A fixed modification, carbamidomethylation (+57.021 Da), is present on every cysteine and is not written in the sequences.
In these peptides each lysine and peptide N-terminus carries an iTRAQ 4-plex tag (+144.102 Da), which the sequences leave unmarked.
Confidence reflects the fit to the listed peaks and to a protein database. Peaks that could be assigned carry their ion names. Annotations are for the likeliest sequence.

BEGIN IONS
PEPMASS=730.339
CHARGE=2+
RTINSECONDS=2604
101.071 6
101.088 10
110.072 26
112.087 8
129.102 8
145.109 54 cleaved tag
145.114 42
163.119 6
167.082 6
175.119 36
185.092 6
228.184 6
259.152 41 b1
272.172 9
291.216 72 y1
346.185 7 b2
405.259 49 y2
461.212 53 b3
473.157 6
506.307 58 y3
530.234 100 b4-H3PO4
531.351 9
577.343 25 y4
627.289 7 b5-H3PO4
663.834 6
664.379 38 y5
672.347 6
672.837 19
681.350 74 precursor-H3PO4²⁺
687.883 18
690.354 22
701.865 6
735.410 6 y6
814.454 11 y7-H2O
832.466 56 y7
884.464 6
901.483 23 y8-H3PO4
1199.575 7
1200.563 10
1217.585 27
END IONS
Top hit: NSDS[+79.9663]PASATNK (confident)
PTMs: phosphorylation on S4; Elemental formula: C50[13C]6H95N16[15N]2O25P; Calculated mass: 1458.6595 Da; Cleavages seen: 10 of 10; Source protein: Proline and serine-rich protein 1 (Proser1, Q5PRE5); Location: 497-507; Species: Mus musculus

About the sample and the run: The sample under study is from Mus musculus. The sample: material: primary astrocytes; extract: singly phosphorylated peptides; fraction: 2. Cleavage enzyme: trypsin. Data were collected on Q Exactive.